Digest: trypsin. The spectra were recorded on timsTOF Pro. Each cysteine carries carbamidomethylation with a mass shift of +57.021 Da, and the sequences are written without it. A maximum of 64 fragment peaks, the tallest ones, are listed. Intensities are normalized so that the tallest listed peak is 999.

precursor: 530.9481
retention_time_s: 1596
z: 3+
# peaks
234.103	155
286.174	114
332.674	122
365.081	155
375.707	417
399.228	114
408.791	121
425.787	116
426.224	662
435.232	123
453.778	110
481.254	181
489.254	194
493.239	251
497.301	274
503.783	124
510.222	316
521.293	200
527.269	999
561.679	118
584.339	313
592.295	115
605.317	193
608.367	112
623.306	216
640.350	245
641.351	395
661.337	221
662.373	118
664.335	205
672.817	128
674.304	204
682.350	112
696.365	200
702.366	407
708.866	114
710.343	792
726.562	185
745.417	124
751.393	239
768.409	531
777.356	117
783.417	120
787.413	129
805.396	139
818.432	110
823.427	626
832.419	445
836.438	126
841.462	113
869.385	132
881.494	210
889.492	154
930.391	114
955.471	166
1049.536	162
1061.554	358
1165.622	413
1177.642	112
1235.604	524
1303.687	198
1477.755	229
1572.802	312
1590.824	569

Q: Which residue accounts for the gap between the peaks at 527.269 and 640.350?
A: Between the peaks lies a gap of 113.081, matching leucine or isoleucine (L/I), for which the residue mass is 113.084.

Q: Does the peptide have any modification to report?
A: No, none.

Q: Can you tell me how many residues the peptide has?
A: Residues: 14.

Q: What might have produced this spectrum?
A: LSSHVDAIQLTHNR
Estimated probability: 99%

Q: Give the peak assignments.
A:
* 527.27 = y4+
* 710.34 = b7+
* 426.22 = y3+
* 823.43 = b8+
* 768.41 = y6+
* 375.71 = y6-H2O++
* 1165.62 = b11+
* 640.35 = y5+
* 751.39 = y6-NH3+
* 1477.76 = y13+
* 881.49 = y7+
* 1303.69 = y11+
* 1049.54 = y9-H2O+
* 435.23 = y11+++
* 708.87 = b13++
* 682.35 = a7+